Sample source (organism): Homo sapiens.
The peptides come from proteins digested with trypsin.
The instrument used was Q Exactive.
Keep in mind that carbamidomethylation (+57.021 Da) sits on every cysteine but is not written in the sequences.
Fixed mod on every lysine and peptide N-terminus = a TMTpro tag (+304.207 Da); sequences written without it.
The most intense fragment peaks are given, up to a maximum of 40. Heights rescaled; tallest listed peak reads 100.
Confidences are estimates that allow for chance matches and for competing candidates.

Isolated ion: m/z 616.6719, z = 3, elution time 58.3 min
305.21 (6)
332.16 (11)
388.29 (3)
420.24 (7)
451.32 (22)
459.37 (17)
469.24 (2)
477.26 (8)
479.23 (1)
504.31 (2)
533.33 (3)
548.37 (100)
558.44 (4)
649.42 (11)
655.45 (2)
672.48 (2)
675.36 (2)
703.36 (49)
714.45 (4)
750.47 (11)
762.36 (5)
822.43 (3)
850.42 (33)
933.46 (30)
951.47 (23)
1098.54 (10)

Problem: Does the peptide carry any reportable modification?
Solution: Nope.

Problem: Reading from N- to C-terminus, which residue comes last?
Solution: It is lysine (K).

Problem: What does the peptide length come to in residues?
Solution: 11 amino acid residues.

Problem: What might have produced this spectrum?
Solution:
#1 DGPEFTFTTPK - 99%

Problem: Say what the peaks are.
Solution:
| m/z | ion |
|---|---|
| 451.32 | y(1) |
| 548.37 | y(2) |
| 649.42 | y(3) |
| 750.47 | y(4) |
| 420.24 | b(1) |
| 477.26 | b(2) |
| 703.36 | b(4) |
| 850.42 | b(5) |
| 951.47 | b(6) |
| 1098.54 | b(7) |
| 933.46 | b(6)-H2O |
| 675.36 | a(4) |
| 822.43 | a(5) |
| 305.21 | cleaved tag |

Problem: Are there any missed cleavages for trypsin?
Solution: There are none.

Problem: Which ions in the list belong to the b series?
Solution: b1, b2, b4, b5, b6 and b7.